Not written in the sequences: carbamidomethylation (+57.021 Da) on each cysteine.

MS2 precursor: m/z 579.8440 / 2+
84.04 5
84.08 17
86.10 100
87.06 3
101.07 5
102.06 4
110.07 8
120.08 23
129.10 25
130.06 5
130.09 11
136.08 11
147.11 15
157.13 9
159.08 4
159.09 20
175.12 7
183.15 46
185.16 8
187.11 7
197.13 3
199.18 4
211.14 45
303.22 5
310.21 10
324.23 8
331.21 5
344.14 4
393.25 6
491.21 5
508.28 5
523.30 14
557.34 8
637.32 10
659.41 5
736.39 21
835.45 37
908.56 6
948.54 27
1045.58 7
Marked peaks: 147.11: y1 | 393.25: y3 | 508.28: y4 | 637.32: y5 | 736.39: y6 | 835.45: y7 | 948.54: y8 | 1045.58: y9 | 523.30: y9²⁺ | 211.14: b2 | 324.23: b3 | 129.10: y1-H2O | 130.09: y1-NH3 | 183.15: a2 | 310.21: internal PLV | 344.14: internal VED | 491.21: internal VEDF | 84.04: imm. E-H2O | 84.08: imm. K-NH3 | 86.10: imm. L/I | 102.06: imm. E | 120.08: imm. F
Top hit: LPLVVEDFVK (confidence 0.99)
Modified residues: none | Error: +3.3 ppm | Explained intensity: 78% | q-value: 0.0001 | Precursor neutral mass: 1157.673 Da | Residues whose order the peaks leave open: F8-V9

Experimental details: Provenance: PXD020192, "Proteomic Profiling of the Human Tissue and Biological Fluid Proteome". The biological material was derived from Homo sapiens. Conditions of this sample: material: medulla oblongata; clinical group: normal. Peptides were generated by digestion with trypsin. Data were collected with HCD fragmentation on Q Exactive HF.